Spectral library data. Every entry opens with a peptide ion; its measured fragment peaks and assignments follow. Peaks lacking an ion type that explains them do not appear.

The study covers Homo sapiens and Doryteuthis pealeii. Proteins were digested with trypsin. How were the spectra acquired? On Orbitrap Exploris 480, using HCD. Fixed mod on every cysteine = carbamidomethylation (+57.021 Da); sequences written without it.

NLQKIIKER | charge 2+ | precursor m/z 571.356
  [157.108, 4] <y1-H2O>
  [158.092, 11] <y1-NH3>
  [175.118, 100] <y1>
  [200.139, 80] <a2>
  [211.107, 5] <b2-NH3>
  [228.134, 29] <b2>
  [233.641, 22] <b4-H2O^2+>
  [242.149, 5] <internal LQ>
  [257.161, 8] <internal QK>
  [304.161, 11] <y2>
  [339.165, 5] <b3-NH3>
  [356.192, 16] <b3>
  [393.763, 7] <y6^2+>
  [432.255, 23] <y3>
  [448.787, 21] <y7-H2O^2+>
  [449.279, 37] <y7-NH3^2+>
  [457.791, 10] <y7^2+>
  [466.276, 89] <b4-H2O>
  [514.333, 12] <y8^2+>
  [545.340, 42] <y4>
  [562.842, 35] <precursor-NH3^2+>
  [597.369, 8] <b5>
  [658.424, 71] <y5>
  [693.430, 5] <b6-NH3>
  [786.518, 70] <y6>
  [897.556, 12] <y7-NH3>
  [914.576, 71] <y7>
Probability: 99%

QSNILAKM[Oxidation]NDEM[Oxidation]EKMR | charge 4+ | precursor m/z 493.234
  [175.119, 56] <y1>
  [188.103, 12] <a2>
  [198.087, 22] <b2-H2O>
  [199.071, 45] <b2-NH3>
  [216.098, 12] <b2>
  [273.147, 9] <y4-H2O^2+>
  [306.159, 62] <y2>
  [312.130, 40] <b3-H2O>
  [313.114, 100] <b3-NH3>
  [315.166, 9] <internal SNI>
  [323.670, 18] <y5-CH4SO^2+>
  [355.669, 20] <y5^2+>
  [388.192, 9] <y6-CH4SO^2+>
  [411.186, 21] <y6-H2O^2+>
  [420.190, 21] <y6^2+>
  [425.214, 82] <b4-H2O>
  [426.195, 23] <b4-NH3>
  [434.254, 50] <y3>
  [448.530, 30] <y10^3+>
  [472.208, 48] <y11^3+>
  [477.704, 17] <y7^2+>
  [488.729, 17] <precursor-H2O^4+>
  [488.979, 17] <precursor-NH3^4+>
  [502.725, 13] <y8-CH4SO^2+>
  [509.902, 37] <y12^3+>
  [534.726, 27] <y8^2+>
  [538.297, 35] <b5-H2O>
  [557.272, 9] <b10-H2O^2+>
  [563.296, 57] <y4>
  [576.244, 100] <y9-CH4SO^2+>
  [608.243, 37] <y9^2+>
  [609.340, 22] <b6-H2O>
  [640.292, 53] <y10-CH4SO^2+>
  [646.333, 33] <y5-CH4SO>
  [672.291, 33] <y10^2+>
  [675.810, 70] <y11-CH4SO^2+>
  [707.807, 25] <y11^2+>
  [708.311, 29] <y11^2+ 13C>
  [710.331, 21] <y5>
  [732.352, 29] <y12-CH4SO^2+>
  [764.352, 19] <y12^2+>
  [764.853, 20] <y12^2+ 13C>
  [775.375, 20] <y6-CH4SO>
  [839.375, 19] <y6>
  [890.401, 12] <y7-CH4SO>
  [954.400, 12] <y7>
  [1004.445, 19] <y8-CH4SO>
  [1068.445, 18] <y8>
  [1151.483, 18] <y9-CH4SO>
  [1215.485, 9] <y9>
Probability: 99%

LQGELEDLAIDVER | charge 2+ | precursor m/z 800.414
  [158.092, 2] <y1-NH3>
  [159.076, 1] <internal GE-CO>
  [169.060, 2] <internal GE-H2O>
  [175.118, 16] <y1>
  [186.087, 5] <internal QG>
  [187.071, 4] <internal GE>
  [214.154, 4] <a2>
  [215.138, 2] <internal EL-CO>
  [225.123, 16] <b2-NH3>
  [229.117, 1] <internal DL>
  [242.149, 37] <b2>
  [243.133, 5] <internal EL>
  [245.076, 1] <internal ED>
  [282.144, 2] <b3-NH3>
  [287.134, 2] <y2-NH3>
  [297.118, 2] <internal QGE-H2O>
  [299.170, 12] <b3>
  [300.154, 7] <internal GEL>
  [304.161, 4] <y2>
  [315.129, 9] <internal QGE>
  [358.160, 4] <internal LED>
  [400.218, 4] <a4>
  [403.229, 20] <y3>
  [410.202, 4] <b4-H2O>
  [411.185, 7] <b4-NH3>
  [413.239, 2] <internal DLAI>
  [428.213, 8] <b4>
  [501.229, 2] <y4-NH3>
  [513.302, 2] <a5>
  [518.255, 16] <y4>
  [541.296, 1] <b5>
  [631.339, 13] <y5>
  [702.376, 28] <y6>
  [734.865, 7] <y13-H2O^2+>
  [767.353, 1] <b7-H2O>
  [768.337, 1] <b7-NH3>
  [785.363, 2] <b7>
  [815.460, 29] <y7>
  [913.463, 1] <y8-NH3>
  [930.486, 37] <y8>
  [1041.518, 5] <y9-H2O>
  [1059.528, 45] <y9>
  [1172.612, 41] <y10>
  [1283.644, 2] <y11-H2O>
  [1301.654, 10] <y11>
  [1340.666, 4] <y12-H2O>
  [1358.676, 100] <y12>
  [1469.707, 7] <y13-NH3>
  [1486.734, 1] <y13>
Probability: 99%

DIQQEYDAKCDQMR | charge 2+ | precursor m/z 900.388
  [158.092, 3] <y1-NH3>
  [175.119, 26] <y1>
  [201.123, 97] <a2>
  [229.118, 36] <b2>
  [240.097, 23] <internal QE-H2O>
  [242.149, 4] <internal IQ>
  [257.124, 31] <internal QQ>
  [258.108, 12] <internal QE>
  [306.159, 8] <y2>
  [339.165, 4] <b3-H2O>
  [357.176, 35] <b3>
  [368.155, 7] <internal QQE-H2O>
  [386.166, 12] <internal QQE>
  [417.194, 6] <y3-NH3>
  [434.217, 44] <y3>
  [454.706, 6] <y7^2+>
  [485.234, 16] <b4>
  [536.197, 5] <internal QEYD>
  [549.244, 15] <y4>
  [593.751, 8] <y9^2+>
  [597.249, 5] <b5-NH3>
  [614.277, 20] <b5>
  [649.268, 3] <y10-H2O^2+>
  [658.272, 7] <y10^2+>
  [709.274, 51] <y5>
  [713.297, 10] <y11-H2O^2+>
  [713.790, 21] <y11-NH3^2+>
  [722.302, 15] <y11^2+>
  [777.820, 58] <y12-NH3^2+>
  [786.331, 22] <y12^2+>
  [837.368, 35] <y6>
  [842.872, 10] <y13^2+>
  [891.865, 18] <precursor-NH3^2+>
  [908.405, 75] <y7>
  [963.401, 4] <b8>
  [1005.418, 4] <y8-H2O>
  [1006.407, 6] <y8-NH3>
  [1023.432, 67] <y8>
  [1168.482, 4] <y9-H2O>
  [1169.472, 6] <y9-NH3>
  [1186.495, 100] <y9>
  [1297.526, 11] <y10-H2O>
  [1315.538, 77] <y10>
  [1366.554, 9] <b11>
  [1425.584, 10] <y11-H2O>
  [1426.573, 26] <y11-NH3>
  [1443.596, 57] <y11>
  [1554.631, 10] <y12-NH3>
  [1571.654, 12] <y12>
Probability: 99%

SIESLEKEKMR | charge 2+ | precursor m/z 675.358
  [158.092, 2] <y1-NH3>
  [173.128, 100] <a2>
  [175.119, 18] <y1>
  [189.087, 1] <internal ES-CO>
  [199.071, 4] <internal ES-H2O>
  [201.123, 40] <b2>
  [215.139, 1] <internal IE-CO>
  [217.082, 4] <internal ES>
  [240.134, 3] <internal EK-H2O>
  [243.134, 3] <internal IE>
  [258.144, 1] <internal EK>
  [306.159, 5] <y2>
  [312.155, 5] <b3-H2O>
  [330.165, 11] <b3>
  [346.199, 1] <y5^2+>
  [399.187, 9] <b4-H2O>
  [401.714, 1] <y6-H2O^2+>
  [410.719, 2] <y6^2+>
  [417.197, 7] <b4>
  [434.253, 10] <y3>
  [459.207, 1] <internal ESLE>
  [467.262, 5] <y7^2+>
  [501.773, 2] <y8-H2O^2+>
  [510.778, 22] <y8^2+>
  [512.271, 3] <b5-H2O>
  [545.284, 1] <y4-H2O>
  [563.296, 14] <y4>
  [566.294, 17] <y9-H2O^2+>
  [575.299, 30] <y9^2+>
  [631.841, 6] <y10^2+>
  [641.312, 1] <b6-H2O>
  [659.322, 1] <b6>
  [666.352, 8] <precursor-H2O^2+>
  [691.391, 26] <y5>
  [802.423, 2] <y6-H2O>
  [803.412, 2] <y6-NH3>
  [820.433, 34] <y6>
  [916.465, 3] <b8>
  [933.516, 16] <y7>
  [1002.535, 2] <y8-H2O>
  [1003.528, 2] <y8-NH3>
  [1020.549, 39] <y8>
  [1131.581, 8] <y9-H2O>
  [1149.591, 52] <y9>
  [1175.595, 2] <b10>
Probability: 99%